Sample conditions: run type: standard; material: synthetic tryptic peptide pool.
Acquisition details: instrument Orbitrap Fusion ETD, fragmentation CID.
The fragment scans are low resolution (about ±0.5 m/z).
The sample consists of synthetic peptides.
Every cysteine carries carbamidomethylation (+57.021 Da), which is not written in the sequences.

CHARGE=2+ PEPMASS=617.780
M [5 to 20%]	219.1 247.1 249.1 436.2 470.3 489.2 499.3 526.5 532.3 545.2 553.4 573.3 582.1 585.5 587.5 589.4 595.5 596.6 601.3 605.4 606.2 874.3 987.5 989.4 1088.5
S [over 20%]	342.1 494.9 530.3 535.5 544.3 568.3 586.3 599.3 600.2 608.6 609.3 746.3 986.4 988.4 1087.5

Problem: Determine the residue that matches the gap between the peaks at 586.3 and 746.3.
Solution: The residue matching the gap of 160.0 is cysteine (C) with carbamidomethylation, residue mass 160.0.

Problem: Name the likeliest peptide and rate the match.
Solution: VFNQCSHLTE (99%)

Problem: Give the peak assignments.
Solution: 219.1 -> a2, 247.1 -> b2, 249.1 -> y2, 489.2 -> b4, 494.9 -> y8++, 499.3 -> y4, 544.3 -> b9++, 568.3 -> y5-H2O or y9++, 586.3 -> y5, 587.5 -> y5 isotope, 608.6 -> p-H2O++, 746.3 -> y6, 874.3 -> y7, 986.4 -> b8, 987.5 -> b8 isotope, 988.4 -> y8, 989.4 -> y8 isotope, 1087.5 -> b9, 1088.5 -> b9 isotope

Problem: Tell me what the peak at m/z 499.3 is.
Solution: The peak at m/z 499.3 is the ion y4, which here means the last 4 residues (HLTE), charge 1+.